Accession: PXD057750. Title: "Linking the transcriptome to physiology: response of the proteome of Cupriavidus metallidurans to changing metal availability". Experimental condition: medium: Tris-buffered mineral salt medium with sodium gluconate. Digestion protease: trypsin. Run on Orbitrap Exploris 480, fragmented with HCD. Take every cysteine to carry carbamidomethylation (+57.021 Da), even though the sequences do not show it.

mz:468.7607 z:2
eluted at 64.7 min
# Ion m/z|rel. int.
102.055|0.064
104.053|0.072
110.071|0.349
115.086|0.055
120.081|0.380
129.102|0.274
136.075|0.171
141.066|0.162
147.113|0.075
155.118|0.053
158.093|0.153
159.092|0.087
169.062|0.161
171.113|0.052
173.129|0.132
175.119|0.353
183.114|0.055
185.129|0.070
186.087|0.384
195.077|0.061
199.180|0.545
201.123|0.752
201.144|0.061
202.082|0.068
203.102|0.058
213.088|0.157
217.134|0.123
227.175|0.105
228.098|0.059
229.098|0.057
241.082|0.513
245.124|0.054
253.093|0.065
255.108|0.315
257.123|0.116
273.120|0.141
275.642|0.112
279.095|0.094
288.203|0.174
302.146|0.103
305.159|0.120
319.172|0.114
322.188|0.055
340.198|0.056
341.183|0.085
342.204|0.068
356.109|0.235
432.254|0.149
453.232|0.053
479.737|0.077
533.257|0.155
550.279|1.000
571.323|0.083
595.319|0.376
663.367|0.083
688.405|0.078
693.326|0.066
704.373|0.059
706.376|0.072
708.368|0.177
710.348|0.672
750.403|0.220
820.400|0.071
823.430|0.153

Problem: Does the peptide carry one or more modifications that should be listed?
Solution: Nope.

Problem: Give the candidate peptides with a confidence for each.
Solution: LLDYLSGR
Match probability: 99%
Runners-up: -

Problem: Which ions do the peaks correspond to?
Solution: 710.348 y6, 199.180 a2, 595.319 y5, 175.119 y1, 136.075 imm. Y, 823.430 y7, 158.093 y1-NH3, 432.254 y4, 319.172 y3, 227.175 b2, 302.146 y3-NH3, 342.204 b3, 693.326 y6-NH3

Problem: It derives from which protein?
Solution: N-acetyl-gamma-glutamyl-phosphate reductase (argC1, Q1LS42), residues 38 to 45.

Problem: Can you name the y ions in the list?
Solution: y1, y3, y4, y5, y6 and y7.

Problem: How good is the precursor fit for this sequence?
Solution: The computed m/z is 468.7611; the error is therefore -0.8 ppm.